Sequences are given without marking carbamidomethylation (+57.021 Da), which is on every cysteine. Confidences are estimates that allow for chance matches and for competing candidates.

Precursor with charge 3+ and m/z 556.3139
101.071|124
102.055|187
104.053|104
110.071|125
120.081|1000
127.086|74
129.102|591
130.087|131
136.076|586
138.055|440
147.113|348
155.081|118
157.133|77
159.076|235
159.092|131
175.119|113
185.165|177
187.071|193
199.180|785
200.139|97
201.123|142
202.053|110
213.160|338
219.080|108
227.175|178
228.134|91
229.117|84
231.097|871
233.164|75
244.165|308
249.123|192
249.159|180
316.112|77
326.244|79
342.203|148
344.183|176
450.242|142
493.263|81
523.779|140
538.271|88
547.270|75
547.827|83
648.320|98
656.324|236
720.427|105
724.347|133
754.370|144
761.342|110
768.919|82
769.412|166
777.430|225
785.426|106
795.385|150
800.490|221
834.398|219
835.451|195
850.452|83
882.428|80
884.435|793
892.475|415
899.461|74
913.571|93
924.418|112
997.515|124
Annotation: y1 = 147.113, y2 = 244.165, y7 = 800.490, y8 = 913.571, y15++ = 777.430, b2 = 229.117, b8 = 754.370, y1-H2O = 129.102, y1-NH3 = 130.087, y15-NH3++ = 768.919, a2 = 201.123, immonium E = 102.055
Peptide candidates:
1. IN[Deamidated]GTNGPVISEIKVPK	45%
2. INGTN[Deamidated]GPVISEIKVPK	25%
3. other	30%
Observed mass: 1665.920 Da

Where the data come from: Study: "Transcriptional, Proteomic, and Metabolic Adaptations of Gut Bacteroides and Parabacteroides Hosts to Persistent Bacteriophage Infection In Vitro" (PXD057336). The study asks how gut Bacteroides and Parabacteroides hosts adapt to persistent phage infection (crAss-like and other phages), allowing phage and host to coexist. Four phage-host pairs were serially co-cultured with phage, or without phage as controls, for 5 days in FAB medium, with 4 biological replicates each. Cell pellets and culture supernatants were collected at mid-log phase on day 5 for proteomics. Proteins were digested with trypsin. Instrument used: Orbitrap Exploris 480. Fragmentation used: HCD.